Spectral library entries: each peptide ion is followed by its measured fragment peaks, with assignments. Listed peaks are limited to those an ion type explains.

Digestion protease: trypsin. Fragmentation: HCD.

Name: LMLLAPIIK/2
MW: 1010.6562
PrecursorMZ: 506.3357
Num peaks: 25
70.066 25 P immonium
84.081 5 K-NH3 immonium
86.097 100 L/I immonium
104.053 13 M immonium
129.102 6 y1-H2O
130.086 5 y1-NH3
141.102 3 internal AP-CO
147.113 8 y1
169.097 5 internal AP
183.149 12 internal PI-CO
199.180 5 internal LL-CO
211.144 26 internal PI
217.136 47 a2
227.175 7 internal LL
242.184 2 y2-H2O
245.132 16 b2
260.197 17 y2
282.181 7 internal LAP
324.227 6 internal PII
358.215 2 b3
395.265 5 internal LLAP
470.332 18 y4
541.368 6 y5
654.452 2 y6
767.531 6 y7
ID confidence: 0.99

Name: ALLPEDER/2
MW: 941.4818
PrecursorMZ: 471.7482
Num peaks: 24
70.066 41 P immonium
84.045 7 E-H2O immonium
86.097 100 L/I immonium
88.040 5 D immonium
102.055 11 E immonium
112.087 3 R-NH3 immonium
157.133 42 a2
158.092 2 y1-NH3
175.118 13 y1
183.149 2 internal LP-CO
185.128 41 b2
199.108 4 internal PE-CO
211.143 2 internal LP
227.101 5 internal PE
286.151 6 y2-H2O
304.161 33 y2
314.142 2 y5-H2O++
323.144 19 y5++
342.128 4 internal PED
419.186 6 y3
548.228 6 y4
628.251 3 y5-NH3
645.281 41 y5
758.365 5 y6
ID confidence: 0.99

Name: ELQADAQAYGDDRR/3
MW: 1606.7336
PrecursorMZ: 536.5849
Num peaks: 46
112.087 7 R-NH3 immonium
136.076 31 Y immonium
158.092 5 y1-NH3
159.076 10 internal AD-CO
166.114 13 y2++
172.108 8 internal QA-CO
175.119 60 y1
187.071 13 internal AD
200.103 23 internal QA
215.139 69 a2
223.626 15 y3++
225.123 26 b2-H2O
242.149 9 internal LQ
243.132 5 b2
258.108 6 internal ADA
271.140 9 internal AQA
309.651 5 y5++
313.210 11 y2-H2O
314.191 9 y2-NH3
315.129 17 internal QAD
331.220 48 y2
353.181 30 b3-H2O
386.168 16 internal QADA
391.182 14 y6++
426.702 21 y7++
428.236 7 y3-H2O
429.220 10 y3-NH3
446.246 13 y3
481.721 5 y8-H2O++
482.218 16 y8-NH3++
490.730 14 y8++
526.249 100 y9++
575.247 6 y10-NH3++
583.762 39 y10++
600.284 4 y5-H2O
601.268 20 y5-NH3
610.772 4 y11-NH3++
618.294 5 y5
619.280 61 y11++
674.304 9 y12-H2O++
674.797 45 y12-NH3++
683.311 25 y12++
764.330 19 y6-NH3
834.390 4 y7-H2O
835.368 23 y7-NH3
963.432 4 y8-NH3
ID confidence: 0.99

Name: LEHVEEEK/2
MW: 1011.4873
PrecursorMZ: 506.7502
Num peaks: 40
72.082 7 V immonium
84.045 18 E-H2O immonium
84.082 75 K-NH3 immonium
86.097 89 L/I immonium
101.108 3 K immonium
102.056 34 E immonium
110.072 100 H immonium
129.103 46 y1-H2O
130.087 36 y1-NH3
147.113 33 y1
201.124 4 internal VE-CO
209.141 24 internal HV-CO
215.140 23 a2
229.119 9 internal VE
231.098 1 internal EE-CO
237.135 20 internal HV
240.135 8 b4++
241.082 4 internal EE-H2O
243.134 3 b2
249.099 14 internal EH-H2O
258.145 23 y2-H2O
259.093 4 internal EE
267.110 11 internal EH
276.156 15 y2
348.168 9 internal EHV-H2O
358.161 3 internal VEE
362.183 4 b3-H2O
366.178 10 internal EHV
380.194 15 b3
385.690 3 y6++
387.187 5 y3-H2O
405.198 3 y3
479.262 3 b4
487.205 1 internal VEEE
495.224 8 internal EHVE
516.230 4 y4-H2O
534.243 8 y4
608.303 3 b5
633.310 10 y5
770.365 4 y6
ID confidence: 0.99